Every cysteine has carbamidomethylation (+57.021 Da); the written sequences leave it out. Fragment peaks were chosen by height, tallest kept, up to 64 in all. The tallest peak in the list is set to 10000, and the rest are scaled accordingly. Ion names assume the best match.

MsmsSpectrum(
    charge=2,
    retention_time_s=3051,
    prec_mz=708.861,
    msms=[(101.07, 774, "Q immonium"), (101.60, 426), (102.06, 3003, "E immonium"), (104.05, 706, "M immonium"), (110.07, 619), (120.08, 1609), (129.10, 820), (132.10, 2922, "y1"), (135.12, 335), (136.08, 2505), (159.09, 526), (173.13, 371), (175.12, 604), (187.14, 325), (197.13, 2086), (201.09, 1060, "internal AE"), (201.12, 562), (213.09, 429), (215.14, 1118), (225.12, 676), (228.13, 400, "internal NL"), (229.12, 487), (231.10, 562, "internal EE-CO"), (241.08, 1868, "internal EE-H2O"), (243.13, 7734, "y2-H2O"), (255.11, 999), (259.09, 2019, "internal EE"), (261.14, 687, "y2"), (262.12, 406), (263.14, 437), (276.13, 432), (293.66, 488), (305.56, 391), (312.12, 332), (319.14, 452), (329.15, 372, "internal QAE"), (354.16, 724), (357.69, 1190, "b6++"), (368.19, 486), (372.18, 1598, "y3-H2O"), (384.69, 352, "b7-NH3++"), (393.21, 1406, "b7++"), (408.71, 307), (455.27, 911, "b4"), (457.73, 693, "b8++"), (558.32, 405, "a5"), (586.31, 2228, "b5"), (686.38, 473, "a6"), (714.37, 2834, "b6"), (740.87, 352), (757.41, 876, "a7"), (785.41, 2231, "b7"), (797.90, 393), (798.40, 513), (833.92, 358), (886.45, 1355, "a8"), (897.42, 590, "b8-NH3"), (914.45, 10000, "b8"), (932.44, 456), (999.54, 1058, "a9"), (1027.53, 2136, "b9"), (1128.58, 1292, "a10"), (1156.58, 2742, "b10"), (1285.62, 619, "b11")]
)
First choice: RANLMQAEIEEL
Confidence: very strong, 99%
Elemental formula: C59H101N17O21S; Explained intensity: 73%; Protein's organism: Mus musculus; Neutral mass: 1415.707 Da; Cleavage: one end was not made by the enzyme; Order not shown by the fragments: R1-L4

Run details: Sample source (organism): Mus musculus. Sample conditions: treatment: pulsed SILAC heavy lysine diet. The proteins had been digested by trypsin. For these spectra the fragmentation method was HCD.